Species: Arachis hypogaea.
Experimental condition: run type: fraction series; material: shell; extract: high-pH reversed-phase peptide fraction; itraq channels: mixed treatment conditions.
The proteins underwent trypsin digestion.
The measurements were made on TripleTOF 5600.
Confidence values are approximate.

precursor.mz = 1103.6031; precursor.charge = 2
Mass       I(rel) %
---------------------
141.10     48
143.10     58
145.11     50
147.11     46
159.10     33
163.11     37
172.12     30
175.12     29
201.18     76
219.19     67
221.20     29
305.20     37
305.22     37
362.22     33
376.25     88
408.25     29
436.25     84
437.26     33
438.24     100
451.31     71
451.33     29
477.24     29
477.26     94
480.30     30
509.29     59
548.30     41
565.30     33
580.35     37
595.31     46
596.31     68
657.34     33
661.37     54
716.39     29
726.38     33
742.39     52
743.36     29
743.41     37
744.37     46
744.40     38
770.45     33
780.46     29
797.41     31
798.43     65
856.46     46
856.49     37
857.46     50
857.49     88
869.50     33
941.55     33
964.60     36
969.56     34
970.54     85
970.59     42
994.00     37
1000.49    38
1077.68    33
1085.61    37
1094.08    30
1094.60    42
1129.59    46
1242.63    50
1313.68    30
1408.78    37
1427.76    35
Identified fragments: 477.26 -> b2+, 548.30 -> b3+, 657.34 -> b10++, 661.37 -> b4+, 798.43 -> b5+, 856.49 -> y13-H2O++, 869.50 -> b6+, 964.60 -> y6+, 1077.68 -> y7+, 1094.60 -> precursor-H2O++, 1242.63 -> b9+, 1313.68 -> b10+, 1408.78 -> y10+
Best match: (itraq8)-GDALHAMELALSLEK(itraq8)
Assignment confidence: 99%
Could also be: n/a
Mass error: -16.9 ppm | Explained intensity: 20% | Cleavages seen: 8 of 14 | Precursor neutral mass: 2205.192 Da | Residues the ladder does not order: G1-D2, M7-E8, L11-K15